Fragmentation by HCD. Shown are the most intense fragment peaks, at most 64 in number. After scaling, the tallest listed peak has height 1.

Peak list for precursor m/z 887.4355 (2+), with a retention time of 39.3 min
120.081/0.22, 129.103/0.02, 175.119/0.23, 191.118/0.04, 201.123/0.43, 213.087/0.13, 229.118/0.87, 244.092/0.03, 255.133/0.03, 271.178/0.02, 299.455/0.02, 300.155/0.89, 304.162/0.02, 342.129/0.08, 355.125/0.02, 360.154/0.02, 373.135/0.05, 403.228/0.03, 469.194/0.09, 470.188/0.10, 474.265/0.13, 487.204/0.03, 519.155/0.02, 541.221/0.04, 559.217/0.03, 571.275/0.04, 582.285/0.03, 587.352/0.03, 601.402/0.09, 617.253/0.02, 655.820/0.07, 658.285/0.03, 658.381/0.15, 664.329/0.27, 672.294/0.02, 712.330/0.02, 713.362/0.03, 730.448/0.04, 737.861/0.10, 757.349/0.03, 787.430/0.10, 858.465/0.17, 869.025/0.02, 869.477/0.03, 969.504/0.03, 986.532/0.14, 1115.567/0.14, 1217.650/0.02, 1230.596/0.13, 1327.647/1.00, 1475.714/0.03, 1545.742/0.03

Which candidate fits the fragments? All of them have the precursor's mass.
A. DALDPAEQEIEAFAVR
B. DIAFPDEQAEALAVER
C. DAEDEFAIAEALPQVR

B, namely DIAFPDEQAEALAVER.

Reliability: 0.99
Matched peaks: y1 = 175.119; y2 = 304.162; y3 = 403.228; y4 = 474.265; y5 = 587.352; y6 = 658.381; y7 = 787.430; y8 = 858.465; y9 = 986.532; y10 = 1115.567; y11 = 1230.596; y12 = 1327.647; y12++ = 664.329; y13++ = 737.861; y14 = 1545.742; b2 = 229.118; b3 = 300.155; y9-NH3 = 969.504; y12-NH3++ = 655.820; a2 = 201.123; internal-PD = 213.087; internal-PDE = 342.129; internal-DEQ-H2O = 355.125; internal-FPD = 360.154; internal-DEQ = 373.135; internal-PDEQ = 470.188; internal-PDEQA = 541.221; imm(F) = 120.081